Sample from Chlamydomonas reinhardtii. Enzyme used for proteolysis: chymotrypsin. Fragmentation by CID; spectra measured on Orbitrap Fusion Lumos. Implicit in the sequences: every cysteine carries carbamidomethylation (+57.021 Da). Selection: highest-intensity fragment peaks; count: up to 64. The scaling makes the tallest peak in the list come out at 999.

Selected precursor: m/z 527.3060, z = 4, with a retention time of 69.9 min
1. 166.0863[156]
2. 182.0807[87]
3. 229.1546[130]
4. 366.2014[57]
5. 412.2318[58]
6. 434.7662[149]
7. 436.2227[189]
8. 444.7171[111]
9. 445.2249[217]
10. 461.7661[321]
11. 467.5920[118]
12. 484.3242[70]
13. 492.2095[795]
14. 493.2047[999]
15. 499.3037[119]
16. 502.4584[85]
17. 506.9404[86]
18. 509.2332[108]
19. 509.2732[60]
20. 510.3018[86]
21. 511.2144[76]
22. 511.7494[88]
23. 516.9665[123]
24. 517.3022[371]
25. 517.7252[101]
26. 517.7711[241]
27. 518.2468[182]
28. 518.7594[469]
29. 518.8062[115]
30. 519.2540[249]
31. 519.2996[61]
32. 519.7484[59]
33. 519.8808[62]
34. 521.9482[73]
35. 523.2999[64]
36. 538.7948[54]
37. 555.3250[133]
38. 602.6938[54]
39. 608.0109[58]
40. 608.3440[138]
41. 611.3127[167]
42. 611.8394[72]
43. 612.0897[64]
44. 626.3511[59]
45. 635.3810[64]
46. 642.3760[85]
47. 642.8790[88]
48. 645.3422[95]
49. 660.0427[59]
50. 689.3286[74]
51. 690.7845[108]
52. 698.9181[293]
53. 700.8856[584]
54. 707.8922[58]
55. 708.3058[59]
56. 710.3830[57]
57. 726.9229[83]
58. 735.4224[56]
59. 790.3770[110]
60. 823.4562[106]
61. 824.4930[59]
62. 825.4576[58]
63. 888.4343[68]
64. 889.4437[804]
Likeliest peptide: KGVPNDVLVKLEKRDLPW
How sure: probable
Formula: C97H160N26O26; Calculated monoisotopic mass: 2105.1997 Da; Error: -2.3 ppm; Explained intensity: 17%; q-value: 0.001; Source protein: Uncharacterized protein (CHLRE_17g744147v5, A0A2K3CS00); Location: 1149-1166; Organism: Chlamydomonas reinhardtii; Stretches of unproven order: G2-V3, P4-D6, K10-W18
Peak annotations: b10-NH3++ at 517.30, b9++ at 461.77, y11++ at 698.92, b6 at 611.31, y12+++ at 499.30, y10++ isotope at 642.88, y10++ at 642.38, y17+++ at 660.04, b8++ at 412.23, y15+++ at 608.01, b7 at 710.38